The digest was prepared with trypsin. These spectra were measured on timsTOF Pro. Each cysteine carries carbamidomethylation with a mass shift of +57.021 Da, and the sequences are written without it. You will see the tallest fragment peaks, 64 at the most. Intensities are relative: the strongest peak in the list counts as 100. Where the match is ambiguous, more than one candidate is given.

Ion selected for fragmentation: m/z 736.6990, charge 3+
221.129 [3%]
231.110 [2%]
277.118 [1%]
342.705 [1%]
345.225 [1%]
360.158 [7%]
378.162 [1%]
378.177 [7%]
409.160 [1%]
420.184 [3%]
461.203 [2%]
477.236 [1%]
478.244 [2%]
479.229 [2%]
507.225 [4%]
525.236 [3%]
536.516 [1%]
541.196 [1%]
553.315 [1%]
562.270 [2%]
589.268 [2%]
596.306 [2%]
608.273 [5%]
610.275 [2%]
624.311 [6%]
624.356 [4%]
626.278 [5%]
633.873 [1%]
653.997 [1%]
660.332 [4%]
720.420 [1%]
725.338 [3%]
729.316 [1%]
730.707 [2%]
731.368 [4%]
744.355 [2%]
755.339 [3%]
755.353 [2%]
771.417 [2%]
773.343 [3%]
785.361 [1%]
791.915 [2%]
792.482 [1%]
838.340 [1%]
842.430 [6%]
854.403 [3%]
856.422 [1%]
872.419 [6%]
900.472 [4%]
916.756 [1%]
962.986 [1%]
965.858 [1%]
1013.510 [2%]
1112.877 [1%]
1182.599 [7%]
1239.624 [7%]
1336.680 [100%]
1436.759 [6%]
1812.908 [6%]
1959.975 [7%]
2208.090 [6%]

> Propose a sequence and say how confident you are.
#1 FTFETFVPGPANEFAHAVAR - near certain

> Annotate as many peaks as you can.
m/z 221.129: a(2)
m/z 231.110: b(2)-H2O
m/z 277.118: internal FE
m/z 345.225: y(3)
m/z 378.177: b(3)-H2O
m/z 477.236: internal ETFV
m/z 507.225: b(4)-H2O
m/z 525.236: b(4)
m/z 553.315: y(5)
m/z 608.273: b(5)-H2O
m/z 624.356: y(6)
m/z 626.278: b(5)
m/z 653.997: y(18)+++
m/z 660.332: y(13)-NH3++
m/z 730.707: p-H2O+++
m/z 755.339: b(6)-H2O
m/z 771.417: y(7)
m/z 773.343: b(6)
m/z 791.915: y(15)++
m/z 842.430: y(16)++
m/z 854.403: b(7)-H2O
m/z 872.419: b(7)
m/z 900.472: y(8)
m/z 1182.599: y(11)
m/z 1239.624: y(12)
m/z 1336.680: y(13)
m/z 1812.908: y(17)
m/z 1959.975: y(18)
m/z 2208.090: p